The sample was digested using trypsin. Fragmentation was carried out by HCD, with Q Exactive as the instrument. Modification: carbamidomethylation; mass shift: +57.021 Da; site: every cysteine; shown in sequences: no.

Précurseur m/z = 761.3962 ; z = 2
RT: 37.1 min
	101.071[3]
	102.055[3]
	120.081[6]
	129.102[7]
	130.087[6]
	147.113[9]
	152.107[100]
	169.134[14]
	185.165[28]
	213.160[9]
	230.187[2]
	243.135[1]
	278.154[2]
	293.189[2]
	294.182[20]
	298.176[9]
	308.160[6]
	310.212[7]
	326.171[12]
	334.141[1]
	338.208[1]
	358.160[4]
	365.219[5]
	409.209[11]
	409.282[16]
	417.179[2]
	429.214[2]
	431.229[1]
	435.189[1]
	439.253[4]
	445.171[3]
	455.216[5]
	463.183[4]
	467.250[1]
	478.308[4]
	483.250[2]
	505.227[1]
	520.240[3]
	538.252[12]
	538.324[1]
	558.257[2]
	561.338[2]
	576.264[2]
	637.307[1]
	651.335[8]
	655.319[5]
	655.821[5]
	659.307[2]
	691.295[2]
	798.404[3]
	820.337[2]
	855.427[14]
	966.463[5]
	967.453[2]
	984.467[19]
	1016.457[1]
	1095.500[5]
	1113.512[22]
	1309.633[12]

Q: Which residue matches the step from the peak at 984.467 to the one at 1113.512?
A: The residue mass of glutamate (E) is 129.043, which matches the gap of 129.045.

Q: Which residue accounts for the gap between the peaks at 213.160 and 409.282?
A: The two peaks differ by 196.122; this matches lysine (K) with crotonylation, residue mass 196.121.

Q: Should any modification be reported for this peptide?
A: Yes, the peptide is modified: crotonylation on K3.

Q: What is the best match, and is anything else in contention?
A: VLK(+68.03)EEGFIEDFK (very likely, 90%)

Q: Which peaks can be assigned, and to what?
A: 102.055 immonium E, 120.081 immonium F, 129.102 y1-H2O, 130.087 y1-NH3, 147.113 y1, 185.165 a2, 213.160 b2, 243.135 IE internal, 294.182 y2, 298.176 K(+68.03)E-CO internal, 308.160 K(+68.03)E-H2O internal, 310.212 LK(+68.03) internal, 326.171 K(+68.03)E internal, 334.141 EGF internal, 358.160 IED internal, 409.209 y3, 409.282 b3, 439.253 LK(+68.03)E internal, 455.216 K(+68.03)EE internal, 463.183 EEGF internal, 505.227 FIED internal, 520.240 y4-H2O, 538.252 y4, 538.324 b4, 651.335 y5, 655.319 y10++, 655.821 y10++ isotope, 798.404 y6, 855.427 y7, 966.463 y8-H2O, 984.467 y8, 1095.500 y9-H2O, 1113.512 y9, 1309.633 y10

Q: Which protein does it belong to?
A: Small ribosomal subunit protein uS8 (rpsH, P0A7W9), residues 39 to 50.

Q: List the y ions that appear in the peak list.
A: y1, y2, y3, y4, y5, y6, y7, y8, y9 and y10.

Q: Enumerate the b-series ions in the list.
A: b2, b3 and b4.